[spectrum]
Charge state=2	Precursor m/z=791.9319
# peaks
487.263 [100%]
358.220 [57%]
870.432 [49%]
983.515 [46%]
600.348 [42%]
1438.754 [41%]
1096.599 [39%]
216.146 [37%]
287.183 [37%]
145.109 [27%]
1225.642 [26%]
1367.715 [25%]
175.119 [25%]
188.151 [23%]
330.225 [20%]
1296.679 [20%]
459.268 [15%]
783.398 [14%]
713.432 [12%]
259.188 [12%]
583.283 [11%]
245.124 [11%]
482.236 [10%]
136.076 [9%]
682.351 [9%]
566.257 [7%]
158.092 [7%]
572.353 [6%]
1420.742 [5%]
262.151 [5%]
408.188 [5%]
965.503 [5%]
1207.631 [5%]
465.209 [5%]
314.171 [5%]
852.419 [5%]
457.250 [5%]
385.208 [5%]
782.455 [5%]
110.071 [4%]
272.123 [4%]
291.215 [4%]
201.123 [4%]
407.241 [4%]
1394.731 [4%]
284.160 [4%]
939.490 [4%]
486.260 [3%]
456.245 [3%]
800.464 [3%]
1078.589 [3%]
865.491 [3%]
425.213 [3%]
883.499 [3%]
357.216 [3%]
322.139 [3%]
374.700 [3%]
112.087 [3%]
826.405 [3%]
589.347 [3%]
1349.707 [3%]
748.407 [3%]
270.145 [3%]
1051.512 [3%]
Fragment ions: 175.119 = y1 +R | 262.151 = y2 +S | 425.213 = y3 +Y | 482.236 = y4 +G | 583.283 = y5 +T | 682.351 = y6 +V | 783.398 = y7 +T | 870.432 = y8 +S | 983.515 = y9 +L | 1096.599 = y10 +L | 1225.642 = y11 +E | 1296.679 = y12 +A | 1367.715 = y13 +A | 216.146 = b1 +[iTRAQ4plex]-A | 287.183 = b2 +A | 358.220 = b3 +A | 487.263 = b4 +E | 600.348 = b5 +L | 713.432 = b6 +L | 800.464 = b7 +S | 158.092 = y1-NH3 | 245.124 = y2-NH3 | 408.188 = y3-NH3 | 465.209 = y4-NH3 | 566.257 = y5-NH3 | 852.419 = y8-H2O | 965.503 = y9-H2O | 1078.589 = y10-H2O | 1207.631 = y11-H2O | 1349.707 = y13-H2O | 782.455 = b7-H2O | 883.499 = b8-H2O | 188.151 = a1 | 259.188 = a2 | 330.225 = a3 | 459.268 = a4 | 572.353 = a5 | 201.123 = internal LS | 272.123 = internal AAE | 314.171 = internal AEL | 322.139 = internal TGY | 385.208 = internal AAEL | 112.087 = imm R-NH3 | 136.076 = imm Y | 145.109 = tag ion
Best candidate: [iTRAQ4plex]-AAAELLSTVTGYSR
ID confidence: very high
Modified residues: an iTRAQ 4-plex tag on the N-terminus
Formula: C66[13C]3H115N18[15N]O23
Calculated mass: 1581.8484 Da
Backbone bonds with an ion: 13 of 13
Specificity: one end was not made by the enzyme

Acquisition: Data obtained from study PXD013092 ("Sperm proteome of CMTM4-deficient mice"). Taxonomy: Mus musculus. Sample conditions: material: sperm; itraq mix: Cmtm4 knockout and wild type. The peptides come from proteins digested with trypsin. Recorded on Q Exactive.